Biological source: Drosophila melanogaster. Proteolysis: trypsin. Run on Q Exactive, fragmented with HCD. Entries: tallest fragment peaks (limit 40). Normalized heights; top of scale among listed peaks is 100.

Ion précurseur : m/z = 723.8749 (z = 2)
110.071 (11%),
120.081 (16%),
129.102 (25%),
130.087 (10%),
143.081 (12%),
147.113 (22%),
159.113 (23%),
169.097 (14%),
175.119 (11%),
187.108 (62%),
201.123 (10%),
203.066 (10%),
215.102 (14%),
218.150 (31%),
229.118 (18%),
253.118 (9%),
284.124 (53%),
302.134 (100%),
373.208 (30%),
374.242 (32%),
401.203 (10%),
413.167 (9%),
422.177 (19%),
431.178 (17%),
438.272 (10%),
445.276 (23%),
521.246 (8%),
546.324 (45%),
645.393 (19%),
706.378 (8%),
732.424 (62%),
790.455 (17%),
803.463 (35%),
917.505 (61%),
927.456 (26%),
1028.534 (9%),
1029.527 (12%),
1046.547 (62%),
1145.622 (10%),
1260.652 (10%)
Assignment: VSDVENASVTAGVAK
Reliability: high, 99%
Calculated mass: 1445.7362 Da
Precursor mass error: -0.6 ppm
Bonds covered: 12 of 14
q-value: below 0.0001
Source protein: Protein DEK (Dek, Q8T0D3)
Residues: 25-39
Protein's organism: Drosophila melanogaster
Order taken from the database: V1-S2, G12-V13
Assigned peaks: 147.113: y1 +K | 218.150: y2 +A | 374.242: y4 +GV | 445.276: y5 +A | 546.324: y6 +T | 645.393: y7 +V | 732.424: y8 +S | 803.463: y9 +A | 917.505: y10 +N | 1046.547: y11 +E | 1145.622: y12 +V | 1260.652: y13 +D | 187.108: b2 +VS | 302.134: b3 +D | 401.203: b4 +V | 129.102: y1-H2O | 130.087: y1-NH3 | 201.123: y2-NH3 | 1028.534: y11-H2O | 1029.527: y11-NH3 | 169.097: b2-H2O | 284.124: b3-H2O | 159.113: a2 | 373.208: a4 | 203.066: int SD | 215.102: int DV | 229.118: int VE | 431.178: int SDVE